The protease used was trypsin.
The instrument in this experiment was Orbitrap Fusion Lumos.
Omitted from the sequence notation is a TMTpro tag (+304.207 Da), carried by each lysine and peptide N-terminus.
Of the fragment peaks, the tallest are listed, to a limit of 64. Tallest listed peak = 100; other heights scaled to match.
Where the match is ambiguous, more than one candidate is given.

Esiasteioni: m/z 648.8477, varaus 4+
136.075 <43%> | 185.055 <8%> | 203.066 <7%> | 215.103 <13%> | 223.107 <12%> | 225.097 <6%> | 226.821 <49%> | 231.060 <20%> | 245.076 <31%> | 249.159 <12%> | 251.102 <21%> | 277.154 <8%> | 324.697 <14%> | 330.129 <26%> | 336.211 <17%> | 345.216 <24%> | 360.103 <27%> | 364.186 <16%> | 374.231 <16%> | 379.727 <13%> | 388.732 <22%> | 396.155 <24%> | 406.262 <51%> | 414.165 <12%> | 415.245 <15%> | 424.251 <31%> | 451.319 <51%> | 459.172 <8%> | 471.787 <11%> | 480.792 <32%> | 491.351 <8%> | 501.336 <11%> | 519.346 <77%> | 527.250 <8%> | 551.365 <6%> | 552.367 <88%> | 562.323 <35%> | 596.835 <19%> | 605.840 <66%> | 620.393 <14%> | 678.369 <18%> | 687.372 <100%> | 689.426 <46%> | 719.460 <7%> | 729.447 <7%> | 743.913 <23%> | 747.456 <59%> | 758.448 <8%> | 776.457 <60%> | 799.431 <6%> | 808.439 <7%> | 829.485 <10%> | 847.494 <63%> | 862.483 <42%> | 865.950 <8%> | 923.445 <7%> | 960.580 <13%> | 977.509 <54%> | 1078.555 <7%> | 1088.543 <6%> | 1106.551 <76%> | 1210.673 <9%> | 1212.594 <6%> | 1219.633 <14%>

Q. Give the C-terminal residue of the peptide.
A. K (lysine).

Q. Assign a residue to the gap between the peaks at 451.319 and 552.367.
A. The gap comes to 101.048. The residue that fits is threonine (T), residue mass 101.048.

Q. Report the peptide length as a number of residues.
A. Residue count: 17.

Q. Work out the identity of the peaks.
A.
immonium Y	136.075
internal-DD-28	203.066
internal-VD	215.103
internal-YS-28	223.107
internal-SH	225.097
internal-DD	231.060
internal-DE	245.076
internal-LY-28	249.159
internal-YS	251.102
internal-LY	277.154
internal-VDD	330.129
y3-18^2	336.211
y3^2	345.216
internal-DDE	360.103
internal-LYS	364.186
y4-18^2	379.727
y4^2	388.732
internal-YSY-18	396.155
b1	406.262
internal-YSY	414.165
y5-18^2	415.245
y5^2	424.251
y1	451.319
internal-EVDD	459.172
y6-18^2	471.787
y6^2	480.792
a2	491.351
b2-18	501.336
b2	519.346
internal-LYSY	527.250
y2	552.367
y7^2	562.323
y8-18^2	596.835
y8^2	605.840
a3	620.393
y9-18^2	678.369
y9^2	687.372
y3	689.426
a4	719.460
b4-18	729.447
y10^2	743.913
b4	747.456
y4-18	758.448
y4	776.457
y11-18^2	799.431
y11^2	808.439
y5-18	829.485
y5	847.494
b5	862.483
y12^2	865.950
y6	960.580
b6	977.509
a7	1078.555
b7-18	1088.543
b7	1106.551
y8	1210.673
b8	1219.633

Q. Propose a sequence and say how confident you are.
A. TIEVDDELYSYIASHTK
Probability: 0.99

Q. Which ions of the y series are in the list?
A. y1, y2, y3, y4, y5, y6, y7, y8, y9, y10, y11 and y12.

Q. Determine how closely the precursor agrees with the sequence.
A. Calculation gives m/z 648.8477, hence an error of 0.0 ppm.

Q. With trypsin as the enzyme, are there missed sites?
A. No missed cleavages.

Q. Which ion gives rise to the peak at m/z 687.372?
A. For m/z 687.372, the assignment is y9^2: the last 9 residues (YSYIASHTK), charge 2+.